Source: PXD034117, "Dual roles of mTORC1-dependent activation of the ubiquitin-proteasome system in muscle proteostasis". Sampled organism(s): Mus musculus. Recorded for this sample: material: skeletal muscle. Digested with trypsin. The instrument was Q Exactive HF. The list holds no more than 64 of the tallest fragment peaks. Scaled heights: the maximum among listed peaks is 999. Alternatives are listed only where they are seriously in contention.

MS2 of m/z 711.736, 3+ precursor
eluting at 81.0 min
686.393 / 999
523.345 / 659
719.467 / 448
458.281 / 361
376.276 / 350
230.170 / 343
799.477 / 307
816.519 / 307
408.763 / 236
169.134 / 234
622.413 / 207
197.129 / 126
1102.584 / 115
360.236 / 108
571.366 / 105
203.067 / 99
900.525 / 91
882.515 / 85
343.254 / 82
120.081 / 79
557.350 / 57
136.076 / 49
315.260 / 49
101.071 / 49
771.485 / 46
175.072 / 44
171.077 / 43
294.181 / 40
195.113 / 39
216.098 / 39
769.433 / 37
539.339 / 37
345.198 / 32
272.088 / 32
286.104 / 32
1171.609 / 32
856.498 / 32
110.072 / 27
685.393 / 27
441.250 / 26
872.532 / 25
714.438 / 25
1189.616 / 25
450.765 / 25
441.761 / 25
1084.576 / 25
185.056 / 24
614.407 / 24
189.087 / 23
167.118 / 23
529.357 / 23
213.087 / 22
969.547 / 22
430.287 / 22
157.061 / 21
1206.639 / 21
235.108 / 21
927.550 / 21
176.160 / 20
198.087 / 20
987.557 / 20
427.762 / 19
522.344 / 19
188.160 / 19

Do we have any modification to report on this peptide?
Yes, the peptide has a TMT 6/10/11-plex tag on the N-terminus and a TMT 6/10/11-plex tag on K15.

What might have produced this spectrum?
(tmt)-LDLDLTSDSQPPVFK(tmt) [0.99]

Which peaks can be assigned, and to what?
y1 = 376.276, y2 = 523.345, y3 = 622.413, y4 = 719.467, y4(2+) = 360.236, y5 = 816.519, y5(2+) = 408.763, b1 = 343.254, b2 = 458.281, b3 = 571.366, b4 = 686.393, b5 = 799.477, b6 = 900.525, b7 = 987.557, b8 = 1102.584, b9 = 1189.616, y6-NH3 = 927.550, b6-H2O = 882.515, b7-H2O = 969.547, b8-H2O = 1084.576, b9-H2O = 1171.609, a1 = 315.260, a2 = 430.287, a5 = 771.485, a6 = 872.532, internal-PP-CO = 167.118, internal-PV-CO = 169.134, internal-TS-H2O = 171.077, internal-SD-CO = 175.072, internal-SD-H2O = 185.056, internal-TS = 189.087, internal-PP = 195.113, internal-PV = 197.129, internal-SQ-H2O = 198.087, internal-SD = 203.067, internal-SQ = 216.098, internal-PPV = 294.181, internal-PPVF = 441.250, imm. Q = 101.071, imm. F = 120.081, intact tag = 230.170

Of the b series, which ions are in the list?
b1, b2, b3, b4, b5, b6, b7, b8 and b9.

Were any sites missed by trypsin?
Missed cleavages: none.

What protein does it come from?
Transcription intermediary factor 1-beta (Trim28, Q62318), residues 493 to 507.

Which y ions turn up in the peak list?
y1, y2, y3, y4 and y5.